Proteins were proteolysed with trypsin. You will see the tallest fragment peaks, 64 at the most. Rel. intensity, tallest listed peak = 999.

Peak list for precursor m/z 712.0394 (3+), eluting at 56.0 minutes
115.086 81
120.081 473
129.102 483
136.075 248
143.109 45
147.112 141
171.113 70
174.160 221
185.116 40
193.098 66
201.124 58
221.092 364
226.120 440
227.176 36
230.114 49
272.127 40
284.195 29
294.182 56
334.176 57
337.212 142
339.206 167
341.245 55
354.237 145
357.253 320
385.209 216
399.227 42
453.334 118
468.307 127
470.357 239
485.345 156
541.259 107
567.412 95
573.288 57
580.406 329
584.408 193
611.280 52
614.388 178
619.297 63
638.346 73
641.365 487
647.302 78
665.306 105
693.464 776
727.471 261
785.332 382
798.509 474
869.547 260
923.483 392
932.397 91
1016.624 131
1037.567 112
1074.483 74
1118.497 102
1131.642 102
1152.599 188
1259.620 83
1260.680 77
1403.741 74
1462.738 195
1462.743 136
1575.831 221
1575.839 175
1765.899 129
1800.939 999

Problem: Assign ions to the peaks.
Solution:
147.112: y1 +K
357.253: y3 +PL
485.345: y4 +K
614.388: y5 +E
727.471: y6 +L
798.509: y7 +A
869.547: y8 +A
1016.624: y9 +F
1131.642: y10 +D
1260.680: y11 +E
1462.743: y13 +SD
1575.831: y14 +L
1800.939: y16 +PQ
221.092: b2 +YG
334.176: b3 +L
1118.497: b10
129.102: y1-H2O
193.098: a2
339.206: int(LPQ)
385.209: int(AALE)
541.259: int(PQLSD)
120.081: imm. F
136.075: imm. Y

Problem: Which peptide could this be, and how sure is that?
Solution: YGLPQLSDEDFAALEKPLK (prob. 0.99)

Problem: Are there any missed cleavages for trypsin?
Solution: No site was missed.

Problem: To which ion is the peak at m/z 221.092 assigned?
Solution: Peak at m/z 221.092, assigned b2: the first 2 residues (YG), charge 1+.

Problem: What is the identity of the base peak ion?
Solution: m/z 1800.939 is assigned as y16, that is, the last 16 residues (PQLSDEDFAALEKPLK), charge 1+.

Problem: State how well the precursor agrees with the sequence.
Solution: Theoretical m/z 712.0404; mass error -1.4 ppm.